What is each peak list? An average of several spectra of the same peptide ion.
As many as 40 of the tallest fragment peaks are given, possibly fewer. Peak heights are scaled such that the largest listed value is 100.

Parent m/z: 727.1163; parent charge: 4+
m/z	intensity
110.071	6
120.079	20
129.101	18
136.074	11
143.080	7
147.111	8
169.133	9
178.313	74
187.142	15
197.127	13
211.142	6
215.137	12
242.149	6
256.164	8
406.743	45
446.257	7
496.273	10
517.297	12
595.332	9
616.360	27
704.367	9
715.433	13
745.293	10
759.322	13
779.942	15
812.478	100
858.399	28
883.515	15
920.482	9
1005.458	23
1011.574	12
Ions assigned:
- y1 +K, 147.111
- y4 +EVA, 446.257
- y5 +A, 517.297
- y6 +V, 616.360
- y7 +V, 715.433
- y8 +P, 812.478
- y8++, 406.743
- y9 +A, 883.515
- y11 +GA, 1011.574
- b2 +AA, 143.080
- b3 +L, 256.164
- b8, 759.322
- b9 +V, 858.399
- b10 +F, 1005.458
- y1-H2O, 129.101
- int. PV-CO, 169.133
- int. PV, 197.127
- int. PVVAE, 496.273
- int. PVVAEV, 595.332
- imm. F, 120.079
First choice: AALEGADMVFIAAGM(ox)GGGTGTGAAPVVAEVAK
How sure: 90%
Formula: C125H205N33O42S2
Matched intensity: 70%
Order taken from the database: E4-M8, I11-T21, G22-A23, E29-A31

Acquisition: The material is from Escherichia coli. For these spectra the fragmentation method was HCD.